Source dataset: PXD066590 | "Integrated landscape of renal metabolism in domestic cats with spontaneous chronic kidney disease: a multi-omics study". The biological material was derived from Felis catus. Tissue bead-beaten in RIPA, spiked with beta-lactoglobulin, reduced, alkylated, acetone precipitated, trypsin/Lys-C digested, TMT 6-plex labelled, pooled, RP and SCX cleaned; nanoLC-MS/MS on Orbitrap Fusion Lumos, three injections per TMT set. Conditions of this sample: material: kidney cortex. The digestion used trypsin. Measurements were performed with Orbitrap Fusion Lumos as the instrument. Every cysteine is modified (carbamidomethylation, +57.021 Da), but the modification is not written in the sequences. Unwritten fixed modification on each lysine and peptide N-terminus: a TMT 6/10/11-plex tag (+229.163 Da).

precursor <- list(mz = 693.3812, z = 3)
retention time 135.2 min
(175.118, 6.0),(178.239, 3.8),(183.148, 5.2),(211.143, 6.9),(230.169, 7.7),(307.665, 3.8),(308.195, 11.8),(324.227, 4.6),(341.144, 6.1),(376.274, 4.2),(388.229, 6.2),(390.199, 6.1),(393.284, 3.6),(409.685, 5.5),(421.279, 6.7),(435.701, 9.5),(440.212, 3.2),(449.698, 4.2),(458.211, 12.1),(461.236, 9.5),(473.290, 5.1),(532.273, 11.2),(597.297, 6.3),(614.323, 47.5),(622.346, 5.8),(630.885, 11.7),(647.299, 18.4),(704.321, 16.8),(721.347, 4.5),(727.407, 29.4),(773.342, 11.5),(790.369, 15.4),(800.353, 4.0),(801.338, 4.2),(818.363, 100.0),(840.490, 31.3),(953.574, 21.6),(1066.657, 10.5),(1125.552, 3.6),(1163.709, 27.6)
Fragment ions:
* 175.118 = y1
* 183.148 = internal PL-CO
* 211.143 = internal PL
* 230.169 = tag ion
* 307.665 = y5^2
* 308.195 = internal PPL
* 324.227 = internal PLL
* 341.144 = internal PEN
* 388.229 = y3
* 390.199 = b1
* 421.279 = internal PPLL
* 440.212 = internal PENV
* 461.236 = b2
* 532.273 = b3
* 597.297 = y5-NH3
* 614.323 = y5
* 630.885 = y11^2
* 647.299 = b4
* 704.321 = b5
* 727.407 = y6
* 790.369 = a6
* 800.353 = b6-H2O
* 801.338 = b6-NH3
* 818.363 = b6
* 840.490 = y7
* 953.574 = y8
* 1066.657 = y9
* 1125.552 = b9
* 1163.709 = y10
Best candidate: CAADGNPPLLLLPENVR - 99%
Mods: only the fixed ones | Formula: C88[13C]4H153N24[15N]O27S | Precursor error: +1.2 ppm | Matched intensity: 86%